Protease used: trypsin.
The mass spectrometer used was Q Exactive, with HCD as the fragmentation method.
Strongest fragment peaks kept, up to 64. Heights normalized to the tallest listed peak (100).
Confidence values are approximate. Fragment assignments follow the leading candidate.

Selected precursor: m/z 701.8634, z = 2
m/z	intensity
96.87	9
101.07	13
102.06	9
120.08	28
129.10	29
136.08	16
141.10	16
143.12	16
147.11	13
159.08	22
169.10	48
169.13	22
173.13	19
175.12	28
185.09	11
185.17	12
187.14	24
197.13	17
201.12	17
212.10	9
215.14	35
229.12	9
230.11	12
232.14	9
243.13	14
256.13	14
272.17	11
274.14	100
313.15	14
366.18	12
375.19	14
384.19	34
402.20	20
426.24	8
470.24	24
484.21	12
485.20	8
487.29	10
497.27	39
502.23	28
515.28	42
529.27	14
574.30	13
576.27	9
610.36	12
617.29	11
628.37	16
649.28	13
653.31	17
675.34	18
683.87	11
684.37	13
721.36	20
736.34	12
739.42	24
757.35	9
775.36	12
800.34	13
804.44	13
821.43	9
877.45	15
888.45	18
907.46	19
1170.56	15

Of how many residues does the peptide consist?
The peptide has 15 residues.

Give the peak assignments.
274.14 (y3) | 375.19 (y4) | 775.36 (y8) | 888.45 (y9) | 159.08 (b2) | 230.11 (b3) | 402.20 (b5) | 515.28 (b6) | 628.37 (b7) | 256.13 (y3-H2O) | 757.35 (y8-H2O) | 212.10 (b3-H2O) | 313.15 (b4-H2O) | 384.19 (b5-H2O) | 497.27 (b6-H2O) | 610.36 (b7-H2O) | 487.29 (a6) | 101.07 (immonium Q)

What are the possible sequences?
1. SAATALIGQTNTPAS, probability 99%

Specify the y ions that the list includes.
y3, y4, y8 and y9.